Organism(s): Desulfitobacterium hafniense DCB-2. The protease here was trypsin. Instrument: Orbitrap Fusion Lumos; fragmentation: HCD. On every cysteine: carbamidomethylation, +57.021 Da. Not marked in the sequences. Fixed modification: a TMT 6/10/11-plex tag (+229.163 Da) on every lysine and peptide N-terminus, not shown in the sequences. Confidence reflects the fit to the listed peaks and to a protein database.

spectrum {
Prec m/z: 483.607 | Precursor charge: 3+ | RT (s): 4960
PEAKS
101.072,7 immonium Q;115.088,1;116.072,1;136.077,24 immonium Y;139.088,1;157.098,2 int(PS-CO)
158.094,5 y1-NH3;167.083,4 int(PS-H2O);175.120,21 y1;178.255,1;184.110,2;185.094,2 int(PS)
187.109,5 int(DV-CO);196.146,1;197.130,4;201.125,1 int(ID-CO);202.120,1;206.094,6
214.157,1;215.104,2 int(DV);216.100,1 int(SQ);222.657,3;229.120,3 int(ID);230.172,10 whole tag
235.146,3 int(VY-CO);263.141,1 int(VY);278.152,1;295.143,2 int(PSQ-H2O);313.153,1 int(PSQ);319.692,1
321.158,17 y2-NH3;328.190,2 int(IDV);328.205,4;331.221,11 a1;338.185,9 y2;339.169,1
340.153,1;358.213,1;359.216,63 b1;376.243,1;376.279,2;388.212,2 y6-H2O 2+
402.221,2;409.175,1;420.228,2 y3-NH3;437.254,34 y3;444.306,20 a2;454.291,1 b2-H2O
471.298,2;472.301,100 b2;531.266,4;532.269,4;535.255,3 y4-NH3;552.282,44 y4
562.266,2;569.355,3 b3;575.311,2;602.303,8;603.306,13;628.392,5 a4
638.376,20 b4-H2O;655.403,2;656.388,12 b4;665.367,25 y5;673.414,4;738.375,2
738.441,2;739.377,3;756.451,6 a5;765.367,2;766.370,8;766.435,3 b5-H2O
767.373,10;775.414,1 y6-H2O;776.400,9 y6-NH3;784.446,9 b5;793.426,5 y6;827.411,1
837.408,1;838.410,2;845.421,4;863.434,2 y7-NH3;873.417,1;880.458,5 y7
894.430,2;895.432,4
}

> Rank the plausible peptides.
* EIPSQIDVYR	0.99

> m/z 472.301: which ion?
At m/z 472.301: b2, corresponding to the first 2 residues (EI), charge 1+.